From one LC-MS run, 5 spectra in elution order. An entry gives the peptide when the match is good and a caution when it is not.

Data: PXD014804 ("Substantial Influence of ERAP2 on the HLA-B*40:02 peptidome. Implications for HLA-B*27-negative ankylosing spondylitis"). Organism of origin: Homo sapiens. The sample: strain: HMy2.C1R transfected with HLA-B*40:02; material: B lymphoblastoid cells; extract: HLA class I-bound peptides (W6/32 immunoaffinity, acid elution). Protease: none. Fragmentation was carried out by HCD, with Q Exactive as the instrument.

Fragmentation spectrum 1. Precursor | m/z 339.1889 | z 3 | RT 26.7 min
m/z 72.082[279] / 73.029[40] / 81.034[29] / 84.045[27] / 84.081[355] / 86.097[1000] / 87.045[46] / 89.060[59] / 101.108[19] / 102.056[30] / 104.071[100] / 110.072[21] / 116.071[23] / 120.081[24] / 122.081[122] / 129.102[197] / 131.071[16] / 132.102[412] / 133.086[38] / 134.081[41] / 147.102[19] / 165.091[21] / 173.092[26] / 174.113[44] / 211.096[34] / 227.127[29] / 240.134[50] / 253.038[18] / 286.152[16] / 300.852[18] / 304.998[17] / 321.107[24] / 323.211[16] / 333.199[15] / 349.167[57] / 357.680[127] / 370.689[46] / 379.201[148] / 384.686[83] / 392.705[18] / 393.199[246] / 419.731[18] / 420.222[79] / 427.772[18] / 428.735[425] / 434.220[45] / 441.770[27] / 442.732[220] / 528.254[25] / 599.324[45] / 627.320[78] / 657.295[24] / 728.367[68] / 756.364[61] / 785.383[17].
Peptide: KEGENRAVI
Est. probability: 90%
Next best: nothing close
Calculated mass: 1014.5458 Da
Error: -0.9 ppm
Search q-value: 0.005
Stretches of unproven order: K1-R6
Fragment matches:
V immonium	72.08
E-H2O immonium	84.05
K-NH3 immonium	84.08
L/I immonium	86.10
a1	101.11
E immonium	102.06
y1	132.10
b2-H2O	240.13
b6-NH3++	349.17
b6++	357.68
b7-NH3++	384.69
b7++	393.20
b8-NH3++	434.22
b8++	442.73
b7	785.38

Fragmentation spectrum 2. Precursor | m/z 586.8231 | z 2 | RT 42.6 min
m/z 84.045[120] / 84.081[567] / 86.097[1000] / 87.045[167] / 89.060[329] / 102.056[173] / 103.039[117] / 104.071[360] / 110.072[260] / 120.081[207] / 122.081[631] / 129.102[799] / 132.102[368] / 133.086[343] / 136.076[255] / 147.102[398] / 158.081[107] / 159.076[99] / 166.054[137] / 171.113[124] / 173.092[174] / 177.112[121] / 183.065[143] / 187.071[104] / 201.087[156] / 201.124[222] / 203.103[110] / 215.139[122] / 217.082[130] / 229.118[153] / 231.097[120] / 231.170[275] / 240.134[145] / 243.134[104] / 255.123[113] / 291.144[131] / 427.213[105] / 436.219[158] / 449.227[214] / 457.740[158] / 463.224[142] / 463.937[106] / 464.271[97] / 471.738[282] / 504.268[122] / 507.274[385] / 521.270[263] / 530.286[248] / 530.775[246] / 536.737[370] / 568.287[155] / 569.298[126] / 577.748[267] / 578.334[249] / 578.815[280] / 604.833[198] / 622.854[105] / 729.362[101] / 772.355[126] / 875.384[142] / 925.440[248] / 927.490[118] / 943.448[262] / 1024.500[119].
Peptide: none found

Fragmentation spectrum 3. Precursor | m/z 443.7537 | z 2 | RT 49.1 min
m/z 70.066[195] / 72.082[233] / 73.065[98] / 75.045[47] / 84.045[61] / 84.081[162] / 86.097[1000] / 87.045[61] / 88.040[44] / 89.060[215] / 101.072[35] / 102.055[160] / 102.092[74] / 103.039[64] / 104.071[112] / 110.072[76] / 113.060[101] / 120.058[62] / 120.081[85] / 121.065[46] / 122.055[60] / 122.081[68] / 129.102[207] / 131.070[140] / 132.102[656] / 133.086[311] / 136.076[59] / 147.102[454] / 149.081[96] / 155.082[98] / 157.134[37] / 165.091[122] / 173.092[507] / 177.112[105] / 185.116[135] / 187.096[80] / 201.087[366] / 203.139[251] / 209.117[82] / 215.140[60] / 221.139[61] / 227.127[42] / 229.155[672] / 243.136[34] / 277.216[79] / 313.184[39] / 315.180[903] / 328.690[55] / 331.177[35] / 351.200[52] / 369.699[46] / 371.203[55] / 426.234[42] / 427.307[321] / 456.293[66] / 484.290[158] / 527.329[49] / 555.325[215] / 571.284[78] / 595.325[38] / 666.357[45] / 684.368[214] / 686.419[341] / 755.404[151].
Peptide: AEGGKGALAL
Est. probability: 90%
Next best: nothing close
Calculated mass: 885.4920 Da
Error: +1.0 ppm
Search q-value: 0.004
Stretches of unproven order: A1-E2, G3-A7
Fragment matches:
E-H2O immonium	84.05
K-NH3 immonium	84.08
L/I immonium	86.10
E immonium	102.06
y1	132.10
a2	173.09
b2	201.09
y2	203.14
internal GALA	313.18
b7	571.28
b8-H2O	666.36
b8	684.37
y8	686.42
b9	755.40

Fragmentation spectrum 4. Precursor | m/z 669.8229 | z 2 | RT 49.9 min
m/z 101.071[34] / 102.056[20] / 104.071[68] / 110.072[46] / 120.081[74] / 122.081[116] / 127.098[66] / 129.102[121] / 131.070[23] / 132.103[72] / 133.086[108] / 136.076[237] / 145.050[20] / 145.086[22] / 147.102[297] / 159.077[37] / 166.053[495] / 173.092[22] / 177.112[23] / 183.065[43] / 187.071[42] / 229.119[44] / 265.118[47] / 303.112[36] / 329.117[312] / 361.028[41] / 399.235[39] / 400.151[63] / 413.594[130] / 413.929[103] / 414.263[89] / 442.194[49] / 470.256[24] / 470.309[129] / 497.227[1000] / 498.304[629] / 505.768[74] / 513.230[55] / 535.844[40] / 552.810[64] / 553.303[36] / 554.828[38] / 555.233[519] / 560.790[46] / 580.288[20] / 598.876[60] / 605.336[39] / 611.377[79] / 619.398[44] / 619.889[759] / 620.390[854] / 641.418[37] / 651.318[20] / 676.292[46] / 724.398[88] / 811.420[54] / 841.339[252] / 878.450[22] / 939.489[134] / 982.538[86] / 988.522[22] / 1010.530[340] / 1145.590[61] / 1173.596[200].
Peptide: RELVPESQAYM(+15.99)
Est. probability: 99%
Next best: nothing close
Calculated mass: 1337.6286 Da
Error: +2.0 ppm
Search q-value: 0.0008
Stretches of unproven order: R1-L3, P5-E6, S7-Q8
Fragment matches:
Q immonium	101.07
E immonium	102.06
Y immonium	136.08
y1	166.05
y2-CH4SO	265.12
y2	329.12
b3	399.24
y3	400.15
internal PESQ	442.19
a4	470.31
b4	498.30
b9++	505.77
internal PESQA	513.23
internal PESQAY	676.29
b6	724.40
y7	841.34
b8	939.49
a9	982.54
b9	1010.53
a10	1145.59
b10	1173.60

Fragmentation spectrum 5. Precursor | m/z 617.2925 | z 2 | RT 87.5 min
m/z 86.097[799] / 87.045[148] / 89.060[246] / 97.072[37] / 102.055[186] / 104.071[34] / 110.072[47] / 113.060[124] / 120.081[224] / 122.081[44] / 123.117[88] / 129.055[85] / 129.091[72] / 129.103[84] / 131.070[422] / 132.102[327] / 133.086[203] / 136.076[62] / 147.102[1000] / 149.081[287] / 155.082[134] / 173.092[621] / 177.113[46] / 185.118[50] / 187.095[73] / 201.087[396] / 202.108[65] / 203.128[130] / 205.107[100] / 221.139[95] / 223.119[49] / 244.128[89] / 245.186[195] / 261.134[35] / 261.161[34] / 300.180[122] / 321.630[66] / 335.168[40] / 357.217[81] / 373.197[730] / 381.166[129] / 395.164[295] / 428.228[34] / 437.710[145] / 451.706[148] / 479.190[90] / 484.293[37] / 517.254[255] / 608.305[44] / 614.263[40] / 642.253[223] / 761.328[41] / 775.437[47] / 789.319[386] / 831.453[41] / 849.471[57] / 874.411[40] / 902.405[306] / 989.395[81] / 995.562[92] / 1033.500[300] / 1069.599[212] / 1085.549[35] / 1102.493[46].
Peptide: AEPEDHYFLL
Est. probability: 90%
Next best: nothing close
Calculated mass: 1232.5714 Da
Error: -0.7 ppm
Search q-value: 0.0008
Stretches of unproven order: A1-E2, P3-F8
Fragment matches:
L/I immonium	86.10
E immonium	102.06
H immonium	110.07
F immonium	120.08
y1	132.10
Y immonium	136.08
a2	173.09
b2	201.09
y2	245.19
internal PEDH	479.19
y8++	517.25
internal PEDHY	642.25
internal PEDHYF	789.32
b8	989.40
y8	1033.50
b9	1102.49